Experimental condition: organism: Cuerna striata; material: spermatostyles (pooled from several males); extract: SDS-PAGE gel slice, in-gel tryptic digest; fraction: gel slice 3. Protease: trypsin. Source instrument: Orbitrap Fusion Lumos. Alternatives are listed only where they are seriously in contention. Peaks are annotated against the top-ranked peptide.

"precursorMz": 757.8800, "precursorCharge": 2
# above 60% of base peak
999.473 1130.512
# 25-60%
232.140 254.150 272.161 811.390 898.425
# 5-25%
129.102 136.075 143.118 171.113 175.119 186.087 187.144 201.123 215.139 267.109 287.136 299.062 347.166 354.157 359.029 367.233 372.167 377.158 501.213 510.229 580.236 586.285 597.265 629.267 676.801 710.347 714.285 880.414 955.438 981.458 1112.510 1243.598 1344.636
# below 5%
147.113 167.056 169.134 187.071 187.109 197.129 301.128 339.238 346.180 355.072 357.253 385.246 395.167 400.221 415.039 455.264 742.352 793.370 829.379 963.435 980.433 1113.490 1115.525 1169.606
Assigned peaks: 136.075 (immonium Y) | 143.118 (a(2)) | 171.113 (b(2)) | 175.119 (y(1)) | 187.144 (int(TL-CO)) | 197.129 (int(TL-H2O)) | 201.123 (int(VT)) | 215.139 (int(TL)) | 232.140 (y(2)) | 254.150 (b(3)-H2O) | 272.161 (b(3)) | 346.180 (int(TLM)) | 347.166 (y(3)) | 367.233 (b(4)-H2O) | 385.246 (b(4)) | 510.229 (y(4)) | 580.236 (y(5)-NH3) | 597.265 (y(5)) | 710.347 (y(6)) | 811.390 (y(7)) | 880.414 (y(8)-H2O) | 898.425 (y(8)) | 981.458 (y(9)-H2O) | 999.473 (y(9)) | 1112.510 (y(10)-H2O) | 1113.490 (y(10)-NH3) | 1130.512 (y(10)) | 1243.598 (y(11)) | 1344.636 (y(12))
Peptide: AVTLMTSTLSYDGR
Probability: 99%
Modifications: none | Elemental formula: C64H107N17O23S | Theoretical neutral mass: 1513.7446 Da | Precursor error: +0.5 ppm | Matched intensity: 74% | Bonds covered: 12 of 13 | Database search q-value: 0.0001 | Precursor neutral mass: 1513.745 Da | Order taken from the database: A1-V2